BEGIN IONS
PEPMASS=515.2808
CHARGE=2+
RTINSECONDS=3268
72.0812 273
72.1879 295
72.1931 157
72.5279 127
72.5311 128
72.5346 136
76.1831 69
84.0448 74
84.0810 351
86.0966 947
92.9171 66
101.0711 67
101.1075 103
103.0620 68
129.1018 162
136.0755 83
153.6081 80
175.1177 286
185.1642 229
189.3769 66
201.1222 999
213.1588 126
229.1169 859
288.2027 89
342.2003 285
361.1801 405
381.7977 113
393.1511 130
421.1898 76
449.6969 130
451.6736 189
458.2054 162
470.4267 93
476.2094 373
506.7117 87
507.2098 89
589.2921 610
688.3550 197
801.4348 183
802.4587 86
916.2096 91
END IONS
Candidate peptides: {"DLLVIN[Deamidated]GER": "firm, 99%"}
Modifications: deamidation on N6
Theoretical neutral mass: 1028.5502 Da
Precursor error: -3.1 ppm
Intensity explained: 64%
Backbone bonds with an ion: 6 of 8
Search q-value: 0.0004
Taxon: Nitrospira moscoviensis
Stretches of unproven order: D1-L2, G7-E8
Fragment annotation: y1 at 175.1177 | y3 at 361.1801 | y4 at 476.2094 | y5 at 589.2921 | y6 at 688.3550 | y7 at 801.4348 | b2 at 229.1169 | b3 at 342.2003 | a2 at 201.1222 | LV-28 internal at 185.1642 | LV internal at 213.1588 | immonium V at 72.0812 | immonium E-18 at 84.0448 | immonium L/I at 86.0966

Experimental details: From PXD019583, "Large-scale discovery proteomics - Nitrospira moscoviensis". Sample species: Nitrospira moscoviensis. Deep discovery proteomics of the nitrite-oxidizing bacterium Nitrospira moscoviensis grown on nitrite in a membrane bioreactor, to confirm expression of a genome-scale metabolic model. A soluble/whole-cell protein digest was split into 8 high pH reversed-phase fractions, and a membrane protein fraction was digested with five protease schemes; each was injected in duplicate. Sample details: run type: fraction series; strain: M-1; genome: NZ_CP011801.1; material: cells; medium: NOB mineral salts medium with nitrite; setting: membrane bioreactor, steady state; extract: soluble protein fraction, high pH reversed-phase fractionated; fraction: high pH fraction 2. Proteins were subjected to digestion with trypsin. Source instrument: Q Exactive.